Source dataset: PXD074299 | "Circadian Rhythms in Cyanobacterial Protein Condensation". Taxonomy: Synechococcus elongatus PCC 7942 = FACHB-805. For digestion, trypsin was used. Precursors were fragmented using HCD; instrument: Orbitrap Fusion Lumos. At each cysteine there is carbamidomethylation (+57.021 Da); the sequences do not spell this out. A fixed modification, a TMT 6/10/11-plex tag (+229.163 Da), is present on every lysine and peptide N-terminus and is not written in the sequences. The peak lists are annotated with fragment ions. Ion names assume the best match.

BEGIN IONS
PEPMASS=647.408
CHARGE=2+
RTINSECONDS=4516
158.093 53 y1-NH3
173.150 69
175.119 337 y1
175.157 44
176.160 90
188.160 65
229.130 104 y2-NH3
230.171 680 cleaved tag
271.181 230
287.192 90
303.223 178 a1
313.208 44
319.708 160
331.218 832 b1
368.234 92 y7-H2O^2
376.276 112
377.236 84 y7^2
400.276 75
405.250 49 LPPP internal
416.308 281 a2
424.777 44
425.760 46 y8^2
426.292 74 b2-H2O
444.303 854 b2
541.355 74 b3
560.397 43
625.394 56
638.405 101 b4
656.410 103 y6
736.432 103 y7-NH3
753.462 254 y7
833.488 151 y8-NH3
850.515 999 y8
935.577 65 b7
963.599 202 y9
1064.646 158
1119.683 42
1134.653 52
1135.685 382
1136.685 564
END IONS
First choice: TLPPPLSLAR - 99%
Elemental formula: C57[13C]4H105N14[15N]O15
Calculated mass: 1292.8019 Da
Bonds covered: 6 of 9
Source protein: Cell wall hydrolase/autolysin (Synpcc7942_2134, Q31LA5)
Residues: 86-95
Protein's organism: Synechococcus elongatus
Observed mass: 1292.801 Da
Order not shown by the fragments: P5-S7, L8-A9